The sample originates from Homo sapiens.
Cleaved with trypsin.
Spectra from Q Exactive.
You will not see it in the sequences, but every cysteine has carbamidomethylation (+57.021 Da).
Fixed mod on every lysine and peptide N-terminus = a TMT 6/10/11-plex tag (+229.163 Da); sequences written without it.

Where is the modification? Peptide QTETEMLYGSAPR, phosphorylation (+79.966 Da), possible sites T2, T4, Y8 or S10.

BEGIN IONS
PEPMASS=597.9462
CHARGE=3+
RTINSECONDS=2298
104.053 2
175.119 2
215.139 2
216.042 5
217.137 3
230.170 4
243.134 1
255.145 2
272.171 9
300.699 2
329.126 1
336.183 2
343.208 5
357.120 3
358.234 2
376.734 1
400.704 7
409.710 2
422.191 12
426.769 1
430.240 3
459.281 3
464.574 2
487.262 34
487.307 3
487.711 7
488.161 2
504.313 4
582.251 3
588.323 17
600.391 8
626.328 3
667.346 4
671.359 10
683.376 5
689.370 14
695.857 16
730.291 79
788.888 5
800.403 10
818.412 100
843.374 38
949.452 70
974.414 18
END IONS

The assignment to Y8 agrees with y4+ at 430.240 and y5+ at 487.262, while the assignment to S10 does not. With the modification on Y8 there is a fit to y6+ at 730.291, b5+ at 818.412 and b6+ at 949.452; with it on T4 there is not. Putting the modification on Y8 matches y6+ at 730.291, b5+ at 818.412 and b6+ at 949.452; putting it on T2 does not. The modification is assigned to Y8: QTETEMLY(+79.97)GSAPR.

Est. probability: 99%
What each peak is:
104.053,imm M
175.119,y1+
216.042,imm Y(ph)
230.170,cleaved tag
255.145,y2-NH3+
272.171,y2+
329.126,int. LY(+79.97)-CO
343.208,y3+
357.120,int. LY(+79.97)
422.191,y7++
430.240,y4+
487.262,y5+
487.711,y8++
488.161,int. MLY(+79.97)
588.323,b3+
671.359,b4-H2O+
689.370,b4+
730.291,y6+
800.403,b5-H2O+
818.412,b5+
843.374,y7+
949.452,b6+
974.414,y8+